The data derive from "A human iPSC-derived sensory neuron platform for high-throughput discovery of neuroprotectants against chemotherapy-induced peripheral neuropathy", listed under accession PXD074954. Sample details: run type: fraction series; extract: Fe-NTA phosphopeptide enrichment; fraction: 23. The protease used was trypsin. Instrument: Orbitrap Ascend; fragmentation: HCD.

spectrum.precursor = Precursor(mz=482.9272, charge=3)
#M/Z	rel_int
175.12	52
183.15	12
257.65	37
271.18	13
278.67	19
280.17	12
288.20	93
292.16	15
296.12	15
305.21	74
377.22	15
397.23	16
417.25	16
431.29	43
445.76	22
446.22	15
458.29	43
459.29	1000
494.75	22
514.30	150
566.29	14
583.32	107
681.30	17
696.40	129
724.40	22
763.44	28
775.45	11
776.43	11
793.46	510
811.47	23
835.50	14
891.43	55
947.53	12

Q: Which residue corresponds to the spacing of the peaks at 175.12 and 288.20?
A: Measured gap 113.08 versus residue mass 113.08: a match to leucine or isoleucine (L/I).

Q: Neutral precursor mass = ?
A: Take the m/z, subtract 1.00728, multiply what remains by 3, and you get 1445.760 Da.

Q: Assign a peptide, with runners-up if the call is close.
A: [TMTpro]-PGPPLS[Phospho]PEIR
Probability: 0.99

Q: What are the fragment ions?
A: 175.12 y1 | 288.20 y2 | 417.25 y3 | 514.30 y4 | 257.65 y4^2+ | 681.30 y5 | 891.43 y7 | 446.22 y7^2+ | 494.75 y8^2+ | 459.29 b2 | 271.18 y2-NH3 | 583.32 y5-H3PO4 | 292.16 y5-H3PO4^2+ | 696.40 y6-H3PO4 | 793.46 y7-H3PO4 | 397.23 y7-H3PO4^2+ | 445.76 y8-H3PO4^2+ | 947.53 y9-H3PO4 | 835.50 b6-H3PO4 | 431.29 a2 | 305.21 intact tag

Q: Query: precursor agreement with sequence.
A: Since the calculated m/z is 482.9274, the error works out to -0.4 ppm.

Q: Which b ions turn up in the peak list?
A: b2.